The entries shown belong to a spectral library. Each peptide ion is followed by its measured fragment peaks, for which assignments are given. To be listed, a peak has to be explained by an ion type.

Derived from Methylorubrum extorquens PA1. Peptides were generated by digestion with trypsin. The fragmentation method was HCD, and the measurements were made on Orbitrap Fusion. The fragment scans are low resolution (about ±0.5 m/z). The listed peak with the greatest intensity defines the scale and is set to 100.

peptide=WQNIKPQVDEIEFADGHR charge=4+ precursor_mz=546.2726
120.1 90 F immonium
159.1 79 W immonium
175.1 21 y_1
242.7 33 y_4(2+)
278.3 28 y_5(2+)
298.1 34 b_2-NH3
312.2 10 y_2
315.1 26 b_2
369.3 94 y_3
370.2 11 y_3 isotope
416.4 12 y_7(2+)
429.2 11 b_3
484.3 89 y_4
485.2 14 y_4 isotope
505.2 13 y_13(3+)
542.5 10 b_4
555.4 100 y_5 or b_9(2+)
594.7 10 y_10(2+)
619.9 28 b_10(2+)
623.7 11 y_16(3+)
676.5 10 b_11(2+)
684.4 9 y_6-H2O
702.5 69 y_6
703.5 13 y_6 isotope
757.1 27 y_13(2+)
813.5 16 y_7-H2O
831.6 41 y_7
832.6 11 y_7 isotope
Reliability: 0.99

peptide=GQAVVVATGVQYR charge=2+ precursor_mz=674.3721
136.2 21 Y immonium
186.1 53 b_2
257.1 100 b_3
356.2 59 b_4
455.5 18 b_5
466.3 42 y_3
496.9 25 y_9(2+)
565.3 38 y_4
622.5 63 y_5
665.7 23 precursor-H2O(2+)
723.4 20 y_6
794.5 46 y_7
893.6 42 y_8
992.7 74 y_9
Reliability: 0.99

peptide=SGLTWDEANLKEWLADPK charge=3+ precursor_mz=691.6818
129.2 11 y_1-H2O
147.1 8 y_1
159.1 5 W immonium
227.2 11 y_2-NH3
240.1 6 b_3-H2O
244.2 100 y_2
258.0 27 b_3
341.2 15 b_4-H2O or y_3-H2O
359.1 18 y_3 or b_4
430.2 5 y_4
550.5 7 y_9(2+)
707.6 8 y_12(2+)
756.6 11 b_13-H2O(2+) or y_13-NH3(2+)
765.3 26 y_13(2+)
858.3 42 y_7
908.7 33 y_15(2+)
1284.9 8 y_11
Reliability: 0.99

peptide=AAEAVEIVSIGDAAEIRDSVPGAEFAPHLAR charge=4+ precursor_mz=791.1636
143.1 17 b_2
229.2 9 y_2-NH3
254.1 6 b_3-H2O
272.1 13 b_3
297.3 7 y_5(2+)
343.2 27 b_4
406.3 12 y_7(2+)
414.3 8 a_5
442.4 14 b_5
583.7 100 y_11(2+)
593.4 20 y_5
664.5 14 y_6
684.5 18 b_7
727.2 19 y_21(3+)
811.5 10 y_7
812.6 6 y_7 isotope
933.1 5 y_17(2+)
968.9 9 y_18(2+)
1090.2 33 y_21(2+)
1146.7 7 y_22(2+)
1190.6 12 y_23(2+)
1239.9 5 y_24(2+)
Reliability: 0.99